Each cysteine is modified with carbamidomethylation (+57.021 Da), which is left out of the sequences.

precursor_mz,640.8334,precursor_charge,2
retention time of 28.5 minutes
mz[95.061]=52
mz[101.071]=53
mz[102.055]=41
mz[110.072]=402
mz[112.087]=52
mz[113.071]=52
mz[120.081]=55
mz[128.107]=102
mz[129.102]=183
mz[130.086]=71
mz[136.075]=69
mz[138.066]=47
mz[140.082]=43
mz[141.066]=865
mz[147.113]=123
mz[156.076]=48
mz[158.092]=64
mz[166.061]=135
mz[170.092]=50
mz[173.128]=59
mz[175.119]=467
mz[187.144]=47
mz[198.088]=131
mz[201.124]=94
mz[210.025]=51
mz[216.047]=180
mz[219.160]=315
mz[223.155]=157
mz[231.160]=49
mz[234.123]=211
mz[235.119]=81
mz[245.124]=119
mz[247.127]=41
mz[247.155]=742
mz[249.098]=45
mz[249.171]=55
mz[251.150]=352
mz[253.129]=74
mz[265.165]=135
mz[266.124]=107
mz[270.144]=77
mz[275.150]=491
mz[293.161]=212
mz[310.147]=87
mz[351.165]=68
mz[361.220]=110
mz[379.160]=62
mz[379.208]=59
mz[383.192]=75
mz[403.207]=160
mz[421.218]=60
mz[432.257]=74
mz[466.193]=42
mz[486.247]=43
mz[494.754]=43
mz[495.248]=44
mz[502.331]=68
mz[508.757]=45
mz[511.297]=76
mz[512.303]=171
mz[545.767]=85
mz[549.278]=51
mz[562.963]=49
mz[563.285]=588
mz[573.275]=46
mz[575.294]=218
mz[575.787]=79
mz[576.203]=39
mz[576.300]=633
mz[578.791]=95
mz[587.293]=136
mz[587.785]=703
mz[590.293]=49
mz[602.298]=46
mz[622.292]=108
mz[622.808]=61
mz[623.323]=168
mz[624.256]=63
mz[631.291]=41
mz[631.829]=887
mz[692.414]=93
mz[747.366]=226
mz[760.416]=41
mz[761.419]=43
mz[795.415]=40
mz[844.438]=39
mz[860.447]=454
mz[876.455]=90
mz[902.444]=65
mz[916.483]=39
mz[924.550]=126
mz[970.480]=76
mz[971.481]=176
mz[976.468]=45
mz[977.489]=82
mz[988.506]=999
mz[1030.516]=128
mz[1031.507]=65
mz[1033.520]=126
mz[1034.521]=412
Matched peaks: [(101.071, "imm Q"), (102.055, "imm E"), (110.072, "imm H"), (112.087, "imm R-NH3"), (128.107, "a1"), (158.092, "y1-NH3"), (175.119, "y1"), (265.165, "a2"), (275.150, "b2-H2O"), (293.161, "b2"), (379.208, "int(HQL)"), (403.207, "b3-H2O"), (421.218, "b3"), (432.257, "y3"), (486.247, "y8-NH3^2+"), (494.754, "y8^2+"), (563.285, "y9^2+"), (631.829, "p-H2O^2+"), (747.366, "y6"), (860.447, "y7"), (971.481, "y8-NH3"), (988.506, "y8")]
Leading candidate: (ac)-LHQLDAEKER (75%)

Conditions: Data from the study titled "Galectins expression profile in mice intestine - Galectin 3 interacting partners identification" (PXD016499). Species sampled: Mus musculus. Experimental condition: strain: C57BL/6; material: jejunum enterocytes. Proteins were cut into peptides with trypsin. Precursor fragmentation: HCD.